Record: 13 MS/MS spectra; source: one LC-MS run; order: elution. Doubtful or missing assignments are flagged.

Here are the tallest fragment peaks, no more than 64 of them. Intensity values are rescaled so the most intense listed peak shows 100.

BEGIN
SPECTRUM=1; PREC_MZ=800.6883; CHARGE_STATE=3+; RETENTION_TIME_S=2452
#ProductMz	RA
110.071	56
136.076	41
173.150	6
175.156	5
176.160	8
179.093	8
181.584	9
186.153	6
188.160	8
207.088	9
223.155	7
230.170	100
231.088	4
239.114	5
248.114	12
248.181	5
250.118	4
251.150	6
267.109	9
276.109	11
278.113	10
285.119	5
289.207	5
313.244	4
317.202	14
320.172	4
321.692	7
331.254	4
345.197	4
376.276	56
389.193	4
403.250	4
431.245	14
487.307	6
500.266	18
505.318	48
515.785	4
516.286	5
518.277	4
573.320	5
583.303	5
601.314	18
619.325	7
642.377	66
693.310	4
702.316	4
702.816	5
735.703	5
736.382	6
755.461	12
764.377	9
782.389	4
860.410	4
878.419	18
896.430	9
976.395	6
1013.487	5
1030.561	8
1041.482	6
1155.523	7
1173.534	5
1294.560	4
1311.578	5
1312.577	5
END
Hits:
- (+229.16)-SNSTYNYNS(+79.97)S(+79.97)HIHEK(+229.16) selected as M+1, fairly high
Formula: C91[13C]8H151N25[15N]2O38P2
Explained intensity: 75%
Protein: Multidrug resistance-associated protein 1 (PF3D7_0112200, Q9U0N4)
Protein positions: 611-625
Species: Plasmodium falciparum
Order not shown by the fragments: Y7-N8, S9-H11
Peaks accounted for: 110.071: immonium H; 136.076: immonium Y; 223.155: HI-CO internal; 230.170: whole tag; 239.114: HE-CO internal; 250.118: YN-CO internal; 251.150: HI internal; 267.109: HE internal; 278.113: YN internal; 289.207: a1; 317.202: b1; 321.692: y3++; 376.276: y1; 403.250: a2; 431.245: b2; 487.307: y2-H2O; 500.266: b3-H2O; 505.318: y2; 518.277: b3; 601.314: b4-H2O; 619.325: b4; 642.377: y3; 755.461: y4; 764.377: b5-H2O; 782.389: b5; 878.419: b6-H2O; 896.430: b6; 976.395: y13-NH3++; 1041.482: b7-H2O; 1155.523: b8-H2O; 1173.534: b8

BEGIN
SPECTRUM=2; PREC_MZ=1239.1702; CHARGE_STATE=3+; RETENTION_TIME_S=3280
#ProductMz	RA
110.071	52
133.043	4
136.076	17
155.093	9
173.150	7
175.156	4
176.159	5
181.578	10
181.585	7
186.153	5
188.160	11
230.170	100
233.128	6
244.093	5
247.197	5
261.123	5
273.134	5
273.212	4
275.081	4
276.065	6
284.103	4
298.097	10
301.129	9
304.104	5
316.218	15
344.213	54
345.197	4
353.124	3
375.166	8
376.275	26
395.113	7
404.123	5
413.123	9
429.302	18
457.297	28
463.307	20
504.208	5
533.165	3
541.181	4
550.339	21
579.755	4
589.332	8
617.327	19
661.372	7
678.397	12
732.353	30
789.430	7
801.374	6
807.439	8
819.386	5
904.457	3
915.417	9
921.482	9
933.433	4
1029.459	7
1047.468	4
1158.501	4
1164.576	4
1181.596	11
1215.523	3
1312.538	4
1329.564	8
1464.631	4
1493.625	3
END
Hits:
- (+229.16)-NLC(+57.02)DS(+79.97)NNEGNYHC(+57.02)DQEC(+57.02)NPYNEQSSK(+229.16) selected as M+1, medium
- (+229.16)-NLC(+57.02)DSNNEGNY(+79.97)HC(+57.02)DQEC(+57.02)NPYNEQSSK(+229.16) selected as M+1, very low
Protein: Kelch domain-containing protein (PF3D7_1210600, Q8I5U3)
Protein positions: 243-268
Species: Plasmodium falciparum
Peaks accounted for (best match): 110.071: immonium H; 133.043: immonium C(cam); 136.076: immonium Y; 230.170: whole tag; 233.128: PY-CO internal; 244.093: NE internal; 261.123: PY internal; 273.134: YH-CO internal; 275.081: C(+57.02)N internal; 276.065: C(+57.02)D internal; 298.097: HC(+57.02) internal; 301.129: YH internal; 316.218: a1; 344.213: b1; 375.166: NPY internal; 376.275: y1; 404.123: C(+57.02)DQ internal; 413.123: HC(+57.02)D internal; 429.302: a2; 457.297: b2; 463.307: y2; 504.208: PYNE internal; 533.165: C(+57.02)DQE internal; 541.181: HC(+57.02)DQ internal; 550.339: y3; 589.332: a3; 617.327: b3; 661.372: y4-NH3; 678.397: y4; 732.353: b4; 789.430: y5-H2O; 801.374: b5-H3PO4; 807.439: y5; 904.457: y6-NH3; 915.417: b6-H3PO4; 921.482: y6; 1029.459: b7-H3PO4; 1158.501: b8-H3PO4; 1164.576: y8-NH3; 1181.596: y8; 1215.523: b9-H3PO4; 1329.564: b10-H3PO4

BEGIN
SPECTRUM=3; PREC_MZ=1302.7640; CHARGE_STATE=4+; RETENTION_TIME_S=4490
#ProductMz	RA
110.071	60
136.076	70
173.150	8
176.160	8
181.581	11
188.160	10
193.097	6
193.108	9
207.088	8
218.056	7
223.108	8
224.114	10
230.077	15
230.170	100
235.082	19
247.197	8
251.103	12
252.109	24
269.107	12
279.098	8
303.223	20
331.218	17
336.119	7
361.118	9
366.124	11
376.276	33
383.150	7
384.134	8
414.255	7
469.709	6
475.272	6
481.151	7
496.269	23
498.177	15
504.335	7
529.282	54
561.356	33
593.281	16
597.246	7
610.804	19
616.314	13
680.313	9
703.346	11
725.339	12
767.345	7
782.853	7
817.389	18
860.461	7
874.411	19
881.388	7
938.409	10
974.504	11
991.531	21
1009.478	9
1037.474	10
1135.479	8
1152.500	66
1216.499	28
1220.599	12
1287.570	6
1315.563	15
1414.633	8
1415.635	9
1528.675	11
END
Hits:
- (+229.16)-TM(+15.99)DSSNGYDYVNHMDNVQYS(+79.97)YDTEEDEDDNDNDNC(+57.02)RGQK(+229.16) selected as M+1, very low
- (+229.16)-TM(+15.99)DSSNGYDYVNHMDNVQYSYDT(+79.97)EEDEDDNDNDNC(+57.02)RGQK(+229.16) selected as M+1, very low
- (+229.16)-TM(+15.99)DSSNGYDY(+79.97)VNHMDNVQYSYDTEEDEDDNDNDNC(+57.02)RGQK(+229.16) selected as M+1, very low
- (+229.16)-TM(+15.99)DSSNGYDYVNHMDNVQYSY(+79.97)DTEEDEDDNDNDNC(+57.02)RGQK(+229.16) selected as M+1, very low
Peaks accounted for (best match): 110.071: immonium H; 136.076: immonium Y; 224.114: NH-CO internal; 230.077: DN internal; 230.170: whole tag; 251.103: YD-CO internal; 252.109: NH internal; 269.107: HM internal; 279.098: YD internal; 303.223: a1; 331.218: b1; 336.119: GYD internal; 361.118: MDN internal; 376.276: y1; 383.150: NHM internal; 384.134: HMD internal; 414.255: b2-CH4SO; 496.269: y6++; 498.177: NHMD internal; 504.335: y2; 529.282: b3-CH4SO; 561.356: y3; 593.281: b3; 610.804: y8++; 616.314: b4-CH4SO; 680.313: b4; 703.346: b5-CH4SO; 725.339: y10++; 767.345: b5; 782.853: y11++; 817.389: b6-CH4SO; 860.461: y5-NH3; 874.411: b7-CH4SO; 881.388: b6; 938.409: b7; 974.504: y6-NH3; 991.531: y6; 1037.474: b8-CH4SO; 1152.500: b9-CH4SO; 1216.499: b9; 1220.599: y8; 1315.563: b10-CH4SO; 1414.633: b11-CH4SO; 1415.635: b11-CH4SO M+1; 1528.675: b12-CH4SO

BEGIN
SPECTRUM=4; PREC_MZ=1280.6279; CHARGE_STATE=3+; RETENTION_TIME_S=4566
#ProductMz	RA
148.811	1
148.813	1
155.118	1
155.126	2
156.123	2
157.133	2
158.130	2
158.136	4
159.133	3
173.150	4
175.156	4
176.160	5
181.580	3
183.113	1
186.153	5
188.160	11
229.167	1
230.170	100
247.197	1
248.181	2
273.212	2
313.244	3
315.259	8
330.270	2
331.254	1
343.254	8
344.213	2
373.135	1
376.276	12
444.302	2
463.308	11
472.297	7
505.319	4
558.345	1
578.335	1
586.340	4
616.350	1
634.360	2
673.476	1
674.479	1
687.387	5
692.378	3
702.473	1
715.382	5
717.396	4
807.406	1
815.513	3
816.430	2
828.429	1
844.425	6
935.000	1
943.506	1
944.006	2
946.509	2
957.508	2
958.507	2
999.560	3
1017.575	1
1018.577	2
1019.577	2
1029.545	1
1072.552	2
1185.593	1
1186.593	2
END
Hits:
- (+229.16)-IENEELNNVESDK(+229.16)Y(+79.97)K(+229.16)SENEDNDSK(+229.16) selected as M+1, very low
- (+229.16)-IENEELNNVESDK(+229.16)YK(+229.16)S(+79.97)ENEDNDSK(+229.16) selected as M+1, very low
- (+229.16)-IENEELNNVES(+79.97)DK(+229.16)YK(+229.16)SENEDNDSK(+229.16) selected as M+1, very low
Peaks accounted for (best match): 230.170: whole tag; 315.259: a1; 343.254: b1; 373.135: ENE internal; 376.276: y1; 444.302: a2; 463.308: y2; 472.297: b2; 558.345: a3; 578.335: y3; 586.340: b3; 687.387: a4; 692.378: y4; 715.382: b4; 807.406: y5; 816.430: a5; 844.425: b5; 957.508: b6; 958.507: b6 M+1; 1185.593: b8; 1186.593: b8 M+1

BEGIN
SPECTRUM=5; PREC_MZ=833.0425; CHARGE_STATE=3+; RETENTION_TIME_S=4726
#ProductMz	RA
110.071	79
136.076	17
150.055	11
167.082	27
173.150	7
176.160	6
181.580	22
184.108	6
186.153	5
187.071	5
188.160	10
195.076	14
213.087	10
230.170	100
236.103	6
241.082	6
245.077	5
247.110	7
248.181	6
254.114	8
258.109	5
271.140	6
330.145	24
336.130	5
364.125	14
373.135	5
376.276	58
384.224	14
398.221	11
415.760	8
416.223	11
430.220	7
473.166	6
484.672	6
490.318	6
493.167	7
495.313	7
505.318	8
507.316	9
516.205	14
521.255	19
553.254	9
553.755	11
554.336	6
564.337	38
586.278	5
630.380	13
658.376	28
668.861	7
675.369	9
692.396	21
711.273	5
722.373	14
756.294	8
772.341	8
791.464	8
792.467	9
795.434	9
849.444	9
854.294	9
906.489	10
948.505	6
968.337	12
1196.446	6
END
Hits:
- (+229.16)-M(+15.99)LS(+79.97)YHMDEQEDVQGMK(+229.16) selected as M+2, high
Formula: C96[13C]8H166N23[15N]2O37PS3
Explained intensity: 46%
Protein: Ubiquitin carboxyl-terminal hydrolase 1, putative (PF3D7_0104300, Q8I296)
Protein positions: 728-743
Species: Plasmodium falciparum
Order not shown by the fragments: M1-E10
Peaks accounted for: 110.071: immonium H; 136.076: immonium Y; 230.170: whole tag; 373.135: DEQ internal; 376.276: y1; 430.220: b5-H3PO4++; 507.316: y2; 553.254: b7-H3PO4++; 553.755: b7-H3PO4++ M+1; 564.337: y3; 675.369: y4-NH3; 692.396: y4; 722.373: b4-H3PO4; 791.464: y5; 792.467: y5 M+1; 906.489: y6

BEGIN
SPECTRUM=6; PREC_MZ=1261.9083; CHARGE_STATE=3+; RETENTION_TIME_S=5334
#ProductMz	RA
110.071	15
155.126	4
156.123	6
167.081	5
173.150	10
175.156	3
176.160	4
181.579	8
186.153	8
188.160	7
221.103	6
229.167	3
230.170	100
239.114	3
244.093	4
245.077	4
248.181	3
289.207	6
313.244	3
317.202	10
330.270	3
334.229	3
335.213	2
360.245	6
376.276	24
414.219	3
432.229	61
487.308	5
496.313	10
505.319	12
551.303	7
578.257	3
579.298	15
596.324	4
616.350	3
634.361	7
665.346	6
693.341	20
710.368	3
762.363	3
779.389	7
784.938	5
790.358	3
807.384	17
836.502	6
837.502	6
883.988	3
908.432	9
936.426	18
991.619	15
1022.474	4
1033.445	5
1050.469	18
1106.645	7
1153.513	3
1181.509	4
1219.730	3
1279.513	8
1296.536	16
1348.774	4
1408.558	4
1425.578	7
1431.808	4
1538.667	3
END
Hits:
- (+229.16)-SDFNNENMDELNVS(+79.97)PTHT(+79.97)EIDK(+229.16)EEK(+229.16) selected as M+1, fairly high
Formula: C145[13C]12H249N36[15N]3O62P2S
Explained intensity: 82%
Protein: Uncharacterized protein (PF3D7_0825000, C0H4X7)
Protein positions: 1506-1530
Species: Plasmodium falciparum
Order not shown by the fragments: N12-T18
Peaks accounted for: 110.071: immonium H; 221.103: TH-H2O internal; 230.170: whole tag; 239.114: TH internal; 244.093: NE internal; 245.077: DE internal; 289.207: a1; 317.202: b1; 376.276: y1; 414.219: b2-H2O; 432.229: b2; 487.308: y2-H2O; 496.313: y4++; 505.319: y2; 551.303: a3; 579.298: b3; 616.350: y3-H2O; 634.361: y3; 665.346: a4; 693.341: b4; 779.389: a5; 784.938: y9-H3PO4++; 790.358: b5-NH3; 807.384: b5; 883.988: y11-H3PO4++; 908.432: a6; 936.426: b6; 991.619: y4; 1022.474: a7; 1033.445: b7-NH3; 1050.469: b7; 1106.645: y5; 1153.513: a8; 1181.509: b8; 1219.730: y6; 1279.513: b9-NH3; 1296.536: b9; 1348.774: y7; 1408.558: b10-NH3; 1425.578: b10; 1431.808: y8-H3PO4; 1538.667: b11

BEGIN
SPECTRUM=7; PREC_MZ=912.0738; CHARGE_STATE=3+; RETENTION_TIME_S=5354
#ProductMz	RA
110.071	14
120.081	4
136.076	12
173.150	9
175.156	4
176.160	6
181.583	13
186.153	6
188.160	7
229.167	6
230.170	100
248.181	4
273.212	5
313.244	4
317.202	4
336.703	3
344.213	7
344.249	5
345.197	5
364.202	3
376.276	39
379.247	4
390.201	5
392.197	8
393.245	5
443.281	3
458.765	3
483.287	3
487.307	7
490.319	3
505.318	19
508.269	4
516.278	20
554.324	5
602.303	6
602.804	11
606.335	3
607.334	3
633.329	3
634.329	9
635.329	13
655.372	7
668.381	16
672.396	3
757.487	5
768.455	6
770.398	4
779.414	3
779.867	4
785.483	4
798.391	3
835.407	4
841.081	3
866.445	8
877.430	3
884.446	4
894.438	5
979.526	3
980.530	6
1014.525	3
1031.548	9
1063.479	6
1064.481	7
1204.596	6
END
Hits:
- (+229.16)-RNATLMDGDNS(+79.97)GNLS(+79.97)EYEK(+229.16) selected as M+2, fairly high
Formula: C101[13C]8H178N28[15N]2O45P2S
Explained intensity: 59%
Protein: Uncharacterized protein (PF3D7_0910200, Q8I350)
Protein positions: 2348-2366
Species: Plasmodium falciparum
Order not shown by the fragments: R1-T4, G8-D9, N10-E16
Peaks accounted for: 136.076: immonium Y; 230.170: whole tag; 336.703: b4++; 376.276: y1; 393.245: b5++; 458.765: b6++; 483.287: b2-NH3; 487.307: y2-H2O; 505.318: y2; 516.278: b7++; 554.324: b3-NH3; 602.303: b9++; 602.804: b9++ M+1; 655.372: b4-NH3; 668.381: y3; 672.396: b4; 757.487: a5; 768.455: b5-NH3; 779.414: y4-H2O; 785.483: b5; 866.445: y5-H3PO4; 979.526: y6-H3PO4; 980.530: y6-H3PO4 M+1; 1014.525: b7-NH3; 1031.548: b7

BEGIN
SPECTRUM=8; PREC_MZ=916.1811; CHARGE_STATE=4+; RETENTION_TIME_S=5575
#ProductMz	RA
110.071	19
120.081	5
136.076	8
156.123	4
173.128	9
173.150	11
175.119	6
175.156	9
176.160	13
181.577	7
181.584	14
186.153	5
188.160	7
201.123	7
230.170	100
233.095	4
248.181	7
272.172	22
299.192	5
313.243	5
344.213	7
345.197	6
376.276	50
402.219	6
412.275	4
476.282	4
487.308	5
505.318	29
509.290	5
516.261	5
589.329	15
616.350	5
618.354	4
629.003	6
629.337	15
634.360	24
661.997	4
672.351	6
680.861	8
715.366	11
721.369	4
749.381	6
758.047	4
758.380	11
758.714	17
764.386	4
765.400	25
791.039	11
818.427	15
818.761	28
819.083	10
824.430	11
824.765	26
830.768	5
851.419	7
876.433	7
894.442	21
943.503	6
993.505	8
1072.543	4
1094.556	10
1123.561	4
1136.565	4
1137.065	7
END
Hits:
- (+229.16)-NK(+229.16)NSDK(+229.16)S(+79.97)ET(+79.97)NDEEEVTVEMEEK(+229.16) selected as M+1, low
- (+229.16)-NK(+229.16)NS(+79.97)DK(+229.16)S(+79.97)ETNDEEEVTVEMEEK(+229.16) selected as M+1, very low
- (+229.16)-NK(+229.16)NS(+79.97)DK(+229.16)SET(+79.97)NDEEEVTVEMEEK(+229.16) selected as M+1, very low
Protein: Uncharacterized protein (PF3D7_0822900, Q8IB63)
Protein positions: 215-236
Species: Plasmodium falciparum
Peaks accounted for (best match): 230.170: whole tag; 344.213: b1; 376.276: y1; 487.308: y2-H2O; 505.318: y2; 509.290: b5++; 616.350: y3-H2O; 634.360: y3; 765.400: y4; 876.433: y5-H2O; 894.442: y5; 993.505: y6; 1094.556: y7

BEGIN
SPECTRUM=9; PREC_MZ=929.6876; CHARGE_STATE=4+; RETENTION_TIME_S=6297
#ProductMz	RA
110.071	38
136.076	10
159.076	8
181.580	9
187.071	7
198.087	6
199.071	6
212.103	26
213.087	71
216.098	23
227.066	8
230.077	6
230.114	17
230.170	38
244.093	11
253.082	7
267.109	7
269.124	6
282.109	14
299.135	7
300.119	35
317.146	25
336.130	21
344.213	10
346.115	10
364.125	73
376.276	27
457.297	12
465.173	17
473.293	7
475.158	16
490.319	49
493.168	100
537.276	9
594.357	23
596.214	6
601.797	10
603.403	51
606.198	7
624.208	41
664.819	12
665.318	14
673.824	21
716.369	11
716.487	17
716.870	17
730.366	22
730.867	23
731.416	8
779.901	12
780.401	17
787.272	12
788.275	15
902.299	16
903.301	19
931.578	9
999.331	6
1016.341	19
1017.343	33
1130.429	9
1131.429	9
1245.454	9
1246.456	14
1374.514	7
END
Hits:
- (+229.16)-NIHHNNNESGLVLS(+79.97)AQES(+79.97)VNS(+79.97)ASQIINK(+229.16), medium
- (+229.16)-NIHHNNNESGLVLSAQES(+79.97)VNS(+79.97)AS(+79.97)QIINK(+229.16), very low
Peaks accounted for (best match): 110.071: immonium H; 230.170: whole tag; 344.213: b1; 376.276: y1; 457.297: b2; 473.293: y2-NH3; 490.319: y2; 537.276: b7++; 594.357: b3; 601.797: b8++; 603.403: y3; 664.819: b10-H2O++; 665.318: b10-H2O++ M+1; 673.824: b10++; 716.487: y4; 730.366: b11++; 730.867: b11++ M+1; 731.416: b4; 779.901: b12++; 780.401: b12++ M+1; 931.578: y6

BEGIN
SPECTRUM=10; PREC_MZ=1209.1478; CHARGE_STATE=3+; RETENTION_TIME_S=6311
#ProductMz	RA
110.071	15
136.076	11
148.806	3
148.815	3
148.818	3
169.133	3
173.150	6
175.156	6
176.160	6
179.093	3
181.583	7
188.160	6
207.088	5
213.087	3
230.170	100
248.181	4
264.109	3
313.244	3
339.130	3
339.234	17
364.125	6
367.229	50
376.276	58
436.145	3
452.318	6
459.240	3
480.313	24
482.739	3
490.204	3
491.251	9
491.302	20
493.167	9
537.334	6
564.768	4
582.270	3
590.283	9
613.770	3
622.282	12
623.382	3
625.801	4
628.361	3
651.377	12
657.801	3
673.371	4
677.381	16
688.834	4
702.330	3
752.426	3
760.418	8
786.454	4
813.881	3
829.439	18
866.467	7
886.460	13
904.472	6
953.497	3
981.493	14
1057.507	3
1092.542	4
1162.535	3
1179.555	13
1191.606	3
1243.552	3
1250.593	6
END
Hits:
- (+229.16)-HIGNTNDM(+15.99)DAIY(+79.97)NGPS(+79.97)DVS(+79.97)HGST(+79.97)WDK(+229.16), medium
- (+229.16)-HIGNTNDM(+15.99)DAIY(+79.97)NGPS(+79.97)DVS(+79.97)HGS(+79.97)TWDK(+229.16), very low
Protein: Adenylyl cyclase beta (PF3D7_0802600, C0H4R1)
Protein positions: 1255-1280
Species: Plasmodium falciparum
Peaks accounted for (best match): 110.071: immonium H; 136.076: immonium Y; 230.170: whole tag; 339.234: a1; 367.229: b1; 376.276: y1; 452.318: a2; 480.313: b2; 482.739: b7-NH3++; 491.251: b7++; 491.302: y2; 537.334: b3; 564.768: b8++; 613.770: b9-NH3++; 622.282: b9++; 623.382: a4; 651.377: b4; 657.801: b10++; 677.381: y3; 752.426: b5; 760.418: y4-H3PO4; 866.467: b6; 904.472: y6-H3PO4; 953.497: a7; 981.493: b7; 1179.555: b9-CH4SO; 1243.552: b9; 1250.593: b10-CH4SO

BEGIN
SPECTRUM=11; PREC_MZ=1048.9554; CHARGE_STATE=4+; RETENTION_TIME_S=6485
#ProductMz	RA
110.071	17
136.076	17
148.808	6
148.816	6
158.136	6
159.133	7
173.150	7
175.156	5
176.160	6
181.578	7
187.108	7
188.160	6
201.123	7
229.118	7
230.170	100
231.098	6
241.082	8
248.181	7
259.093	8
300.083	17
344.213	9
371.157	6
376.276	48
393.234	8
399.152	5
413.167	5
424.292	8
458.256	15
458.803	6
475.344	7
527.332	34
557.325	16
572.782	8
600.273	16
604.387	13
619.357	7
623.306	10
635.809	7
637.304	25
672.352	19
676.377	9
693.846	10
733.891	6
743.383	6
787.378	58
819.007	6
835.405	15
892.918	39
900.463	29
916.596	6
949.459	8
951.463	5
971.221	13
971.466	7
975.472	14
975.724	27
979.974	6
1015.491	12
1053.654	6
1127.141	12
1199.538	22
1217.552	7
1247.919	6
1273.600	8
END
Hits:
- (+229.16)-YHERAEEEIVS(+79.97)DDLYQEDDNS(+79.97)DHS(+79.97)NK(+229.16)K(+229.16), low
- (+229.16)-YHERAEEEIVS(+79.97)DDLY(+79.97)QEDDNSDHS(+79.97)NK(+229.16)K(+229.16), very low
Protein: Ubiquitin carboxyl-terminal hydrolase 1, putative (PF3D7_0104300, Q8I296)
Protein positions: 1202-1228
Species: Plasmodium falciparum
Peaks accounted for (best match): 110.071: immonium H; 136.076: immonium Y; 230.170: whole tag; 376.276: y1; 393.234: b1; 424.292: y3++; 458.803: y4-H3PO4++; 527.332: y5-H3PO4++; 572.782: b7++; 637.304: b8++; 693.846: b9++; 743.383: b10++; 835.405: b12-H3PO4++; 892.918: b13-H3PO4++; 916.596: y4-H3PO4; 949.459: b14-H3PO4++; 1053.654: y5-H3PO4; 1273.600: b8

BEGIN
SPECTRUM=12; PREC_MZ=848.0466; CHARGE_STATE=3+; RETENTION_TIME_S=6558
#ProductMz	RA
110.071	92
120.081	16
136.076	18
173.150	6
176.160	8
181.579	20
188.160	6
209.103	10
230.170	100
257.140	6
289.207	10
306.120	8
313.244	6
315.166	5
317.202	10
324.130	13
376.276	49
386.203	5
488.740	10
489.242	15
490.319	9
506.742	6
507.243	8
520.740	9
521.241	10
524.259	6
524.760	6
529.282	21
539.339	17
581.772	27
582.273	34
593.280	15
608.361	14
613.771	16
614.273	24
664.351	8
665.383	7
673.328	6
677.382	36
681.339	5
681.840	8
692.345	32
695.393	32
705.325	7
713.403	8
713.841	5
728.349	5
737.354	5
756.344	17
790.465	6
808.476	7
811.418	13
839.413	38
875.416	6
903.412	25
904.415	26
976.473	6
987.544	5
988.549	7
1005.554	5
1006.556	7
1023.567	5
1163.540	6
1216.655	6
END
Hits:
- (+229.16)-SM(+15.99)EYFHADIS(+79.97)QISS(+79.97)YK(+229.16) selected as M+2, fairly high
- (+229.16)-SM(+15.99)EYFHADIS(+79.97)QIS(+79.97)SYK(+229.16) selected as M+2, very low
Formula: C101[13C]8H166N22[15N]2O39P2S
Explained intensity: 64%
Protein: Major facilitator superfamily domain-containing protein, putative (PF3D7_1203400, Q8I611)
Protein positions: 720-735
Species: Plasmodium falciparum
Order not shown by the fragments: M2-E3, A7-D8, I9-S14
Peaks accounted for (best match): 110.071: immonium H; 120.081: immonium F; 136.076: immonium Y; 230.170: whole tag; 289.207: a1; 317.202: b1; 324.130: HAD internal; 376.276: y1; 520.740: b6++; 521.241: b6++ M+1; 529.282: b3-CH4SO; 539.339: y2; 593.280: b3; 608.361: y3-H3PO4; 613.771: b8++; 614.273: b8++ M+1; 692.345: b4-CH4SO; 695.393: y4-H3PO4; 728.349: a4; 756.344: b4; 808.476: y5-H3PO4; 839.413: b5-CH4SO; 875.416: a5; 903.412: b5; 904.415: b5 M+1; 976.473: b6-CH4SO

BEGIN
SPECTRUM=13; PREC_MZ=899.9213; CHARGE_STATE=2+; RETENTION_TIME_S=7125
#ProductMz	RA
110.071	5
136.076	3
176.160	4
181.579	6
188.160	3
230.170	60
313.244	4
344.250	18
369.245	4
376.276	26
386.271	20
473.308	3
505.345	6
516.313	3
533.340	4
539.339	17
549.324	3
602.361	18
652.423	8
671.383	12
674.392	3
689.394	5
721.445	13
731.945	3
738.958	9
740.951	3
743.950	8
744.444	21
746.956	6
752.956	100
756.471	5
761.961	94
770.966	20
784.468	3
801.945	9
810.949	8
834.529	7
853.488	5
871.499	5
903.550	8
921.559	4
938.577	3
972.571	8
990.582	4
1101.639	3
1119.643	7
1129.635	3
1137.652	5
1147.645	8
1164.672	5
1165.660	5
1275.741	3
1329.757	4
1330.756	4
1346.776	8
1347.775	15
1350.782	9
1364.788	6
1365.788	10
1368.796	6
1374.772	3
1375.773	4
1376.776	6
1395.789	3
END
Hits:
- (+229.16)-RFS(+79.97)S(+79.97)IS(+79.97)IYK(+229.16), fairly high
Formula: C67[13C]8H124N15[15N]2O27P3
Explained intensity: 27%
Protein: Inner membrane complex protein 1g, putative (PF3D7_0525800, Q8I3K7)
Protein positions: 265-273
Species: Plasmodium falciparum
Order not shown by the fragments: S3-S6
Peaks accounted for: 136.076: immonium Y; 230.170: whole tag; 376.276: y1; 386.271: b1; 505.345: a2; 516.313: b2-NH3; 533.340: b2; 539.339: y2; 602.361: b3-H3PO4; 652.423: y3; 721.445: y4-H3PO4; 834.529: y5-H3PO4

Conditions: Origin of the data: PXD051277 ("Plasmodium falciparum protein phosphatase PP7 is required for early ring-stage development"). Organism of origin: Plasmodium falciparum 3D7. Proteins were proteolysed with trypsin. MS/MS on Orbitrap Eclipse, fragmentation by HCD.